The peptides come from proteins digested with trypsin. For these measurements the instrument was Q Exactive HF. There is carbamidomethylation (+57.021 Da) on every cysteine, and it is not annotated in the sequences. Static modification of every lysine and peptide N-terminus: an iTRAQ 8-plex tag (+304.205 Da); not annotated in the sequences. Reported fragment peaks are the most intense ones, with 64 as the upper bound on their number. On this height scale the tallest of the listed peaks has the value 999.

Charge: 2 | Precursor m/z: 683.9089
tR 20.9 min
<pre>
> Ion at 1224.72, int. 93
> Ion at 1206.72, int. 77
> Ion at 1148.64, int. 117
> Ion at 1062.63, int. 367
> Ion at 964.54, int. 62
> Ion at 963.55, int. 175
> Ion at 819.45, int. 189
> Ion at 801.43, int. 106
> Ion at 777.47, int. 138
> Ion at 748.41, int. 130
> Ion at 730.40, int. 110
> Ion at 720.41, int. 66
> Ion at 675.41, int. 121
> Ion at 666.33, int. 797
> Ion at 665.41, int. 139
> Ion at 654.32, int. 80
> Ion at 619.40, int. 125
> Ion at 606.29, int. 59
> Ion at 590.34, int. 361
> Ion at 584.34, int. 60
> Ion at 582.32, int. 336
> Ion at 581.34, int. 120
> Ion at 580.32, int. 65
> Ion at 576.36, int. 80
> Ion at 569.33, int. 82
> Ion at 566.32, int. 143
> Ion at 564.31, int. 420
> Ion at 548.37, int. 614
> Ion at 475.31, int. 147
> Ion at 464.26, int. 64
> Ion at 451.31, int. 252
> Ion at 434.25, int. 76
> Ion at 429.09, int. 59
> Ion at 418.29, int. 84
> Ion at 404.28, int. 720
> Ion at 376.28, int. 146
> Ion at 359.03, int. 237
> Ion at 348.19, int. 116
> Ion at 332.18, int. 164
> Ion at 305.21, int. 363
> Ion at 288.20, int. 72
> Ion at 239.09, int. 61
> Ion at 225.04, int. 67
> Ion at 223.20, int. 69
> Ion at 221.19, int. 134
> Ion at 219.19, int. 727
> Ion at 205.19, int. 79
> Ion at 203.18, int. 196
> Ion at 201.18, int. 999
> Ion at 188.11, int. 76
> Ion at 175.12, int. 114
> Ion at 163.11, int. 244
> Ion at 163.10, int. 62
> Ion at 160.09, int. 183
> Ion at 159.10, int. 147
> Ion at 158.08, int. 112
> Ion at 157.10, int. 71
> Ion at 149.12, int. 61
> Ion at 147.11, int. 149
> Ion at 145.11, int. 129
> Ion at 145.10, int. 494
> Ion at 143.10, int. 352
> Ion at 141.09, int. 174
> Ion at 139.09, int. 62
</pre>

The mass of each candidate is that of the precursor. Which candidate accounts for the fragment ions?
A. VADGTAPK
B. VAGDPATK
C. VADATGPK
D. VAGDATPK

Answer: A
Matched b and y ions: 10 for A, 4 for B, 8 for C and 6 for D.

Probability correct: 99%
Identified fragments:
| m/z | ion |
|---|---|
| 305.21 | cleaved tag |
| 376.28 | a1 |
| 404.28 | b1 |
| 451.31 | y1 |
| 475.31 | b2 |
| 548.37 | y2 |
| 590.34 | b3 |
| 619.40 | y3 |
| 675.41 | precursor-NH3 2+ |
| 720.41 | a5 |
| 730.40 | b5-H2O |
| 748.41 | b5 |
| 777.47 | y5 |
| 801.43 | b6-H2O |
| 819.45 | b6 |
| 963.55 | y7 |